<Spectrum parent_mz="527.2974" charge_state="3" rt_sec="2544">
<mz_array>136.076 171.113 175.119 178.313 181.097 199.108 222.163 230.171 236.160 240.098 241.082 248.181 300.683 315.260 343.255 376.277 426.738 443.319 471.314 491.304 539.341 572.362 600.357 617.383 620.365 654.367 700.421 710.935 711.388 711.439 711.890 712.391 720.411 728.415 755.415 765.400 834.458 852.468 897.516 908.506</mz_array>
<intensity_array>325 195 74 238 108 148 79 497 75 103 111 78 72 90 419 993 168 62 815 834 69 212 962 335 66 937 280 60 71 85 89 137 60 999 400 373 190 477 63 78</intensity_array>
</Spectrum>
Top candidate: (tmt)-LQEQPTYDK(tmt), very high, 99%
Mods: a TMT 6/10/11-plex tag on the N-terminus and a TMT 6/10/11-plex tag on K9; Molecular formula: C65[13C]8H116N14[15N]2O22; Intensity explained: 81%; Bonds covered: 8 of 8; Neutral mass: 1578.870 Da; Residues whose order the peaks leave open: none
Peaks accounted for:
Imm-Y 136.076
internal-PT-CO 171.113
internal-PT-H2O 181.097
internal-PT 199.108
whole tag 230.171
a1+ 315.260
b1+ 343.255
y1+ 376.277
y5++ 426.738
a2+ 443.319
b2+ 471.314
y2+ 491.304
a3+ 572.362
b3+ 600.357
y3+ 654.367
a4+ 700.421
b4-NH3+ 711.388
b4+ 728.415
y4+ 755.415
y5-H2O+ 834.458
y5+ 852.468
b6-H2O+ 908.506

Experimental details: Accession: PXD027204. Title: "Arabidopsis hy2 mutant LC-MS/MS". Organism: Arabidopsis thaliana. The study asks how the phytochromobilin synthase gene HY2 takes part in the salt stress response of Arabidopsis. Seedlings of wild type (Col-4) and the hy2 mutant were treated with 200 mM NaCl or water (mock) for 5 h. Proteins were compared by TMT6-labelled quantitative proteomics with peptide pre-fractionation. The sample: strain: Col-4; material: seedlings; genotype: wild type; medium: half-strength Murashige and Skoog, 1% sucrose, agar; fraction: 5. The digestion used trypsin. The peptide ions were fragmented by HCD; the mass spectrometer was Orbitrap Fusion Lumos.